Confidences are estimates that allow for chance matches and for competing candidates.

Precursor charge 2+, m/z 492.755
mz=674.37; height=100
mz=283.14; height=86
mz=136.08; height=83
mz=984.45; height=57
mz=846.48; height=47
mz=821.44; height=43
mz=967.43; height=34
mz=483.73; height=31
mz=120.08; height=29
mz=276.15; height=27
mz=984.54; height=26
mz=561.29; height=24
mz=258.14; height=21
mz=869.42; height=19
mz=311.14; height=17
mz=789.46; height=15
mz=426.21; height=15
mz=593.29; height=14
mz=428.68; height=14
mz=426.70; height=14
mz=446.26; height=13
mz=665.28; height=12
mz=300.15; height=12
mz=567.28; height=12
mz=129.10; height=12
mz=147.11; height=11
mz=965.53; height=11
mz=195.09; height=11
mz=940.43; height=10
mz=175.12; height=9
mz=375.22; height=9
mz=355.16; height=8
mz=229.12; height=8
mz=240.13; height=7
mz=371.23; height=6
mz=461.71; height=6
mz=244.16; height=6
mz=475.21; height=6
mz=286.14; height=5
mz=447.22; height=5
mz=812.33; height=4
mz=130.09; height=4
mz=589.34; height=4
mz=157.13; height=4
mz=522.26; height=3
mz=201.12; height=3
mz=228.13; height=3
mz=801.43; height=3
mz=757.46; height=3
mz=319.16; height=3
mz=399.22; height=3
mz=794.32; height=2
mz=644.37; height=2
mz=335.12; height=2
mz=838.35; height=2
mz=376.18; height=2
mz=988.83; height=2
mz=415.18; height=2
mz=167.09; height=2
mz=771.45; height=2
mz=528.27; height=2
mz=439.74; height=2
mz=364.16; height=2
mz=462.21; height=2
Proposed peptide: YFLDAVEK, confident
Calculated monoisotopic mass: 983.4964 Da | Intensity explained: 54% | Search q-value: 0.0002 | Neutral mass: 983.495 Da
What each peak is:
120.08 imm F
129.10 y1-H2O
130.09 y1-NH3
136.08 imm Y
147.11 y1
201.12 int LD-CO
229.12 int LD
258.14 y2-H2O
276.15 y2
283.14 a2
286.14 int DAV
300.15 int LDA
311.14 b2
375.22 y3
376.18 int FLD
399.22 int LDAV
415.18 int DAVE
446.26 y4
447.22 int FLDA
561.29 y5
674.37 y6
821.44 y7

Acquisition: The material is from Arabidopsis thaliana. The sample: strain: Col-0; extract: anti-YFP co-immunoprecipitate. The proteins underwent trypsin digestion. Instrument: Q Exactive. The software merged each recognised isotope cluster into one peak at charge 1.